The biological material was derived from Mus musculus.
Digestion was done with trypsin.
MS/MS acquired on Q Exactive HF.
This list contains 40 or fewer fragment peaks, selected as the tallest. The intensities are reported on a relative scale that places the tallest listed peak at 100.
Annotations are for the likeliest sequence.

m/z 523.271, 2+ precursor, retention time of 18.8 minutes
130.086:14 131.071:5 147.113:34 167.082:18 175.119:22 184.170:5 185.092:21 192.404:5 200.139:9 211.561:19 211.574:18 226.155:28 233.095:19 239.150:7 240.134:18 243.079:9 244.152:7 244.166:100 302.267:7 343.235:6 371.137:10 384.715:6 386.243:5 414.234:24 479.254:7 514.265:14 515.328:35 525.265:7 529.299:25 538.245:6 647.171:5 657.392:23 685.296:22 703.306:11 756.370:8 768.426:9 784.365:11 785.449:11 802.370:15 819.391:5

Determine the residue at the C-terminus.
Lysine (K)

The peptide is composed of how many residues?
A total of 9 residues.

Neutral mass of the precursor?
1044.527 Da, obtained as 2 × (m/z − 1.00728).

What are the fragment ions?
147.113 is y1+, 244.166 is y2+, 343.235 is y3+, 529.299 is y5+, 657.392 is y6+, 785.449 is y7+, 703.306 is b6+, 802.370 is b7+, 130.086 is y1-NH3+, 226.155 is y2-H2O+, 768.426 is y7-NH3+, 384.715 is y7-NH3++, 243.079 is b2-H2O+, 371.137 is b3-H2O+, 685.296 is b6-H2O+, 784.365 is b7-H2O+, 233.095 is a2+, 514.265 is p-H2O++, 414.234 is internal-KGEV

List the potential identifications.
EMQKGEVPK [confident]

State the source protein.
Targeting protein for Xklp2 (Tpx2, A2APB8), residues 556 to 564.

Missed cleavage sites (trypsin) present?
Yes, 1: after K4.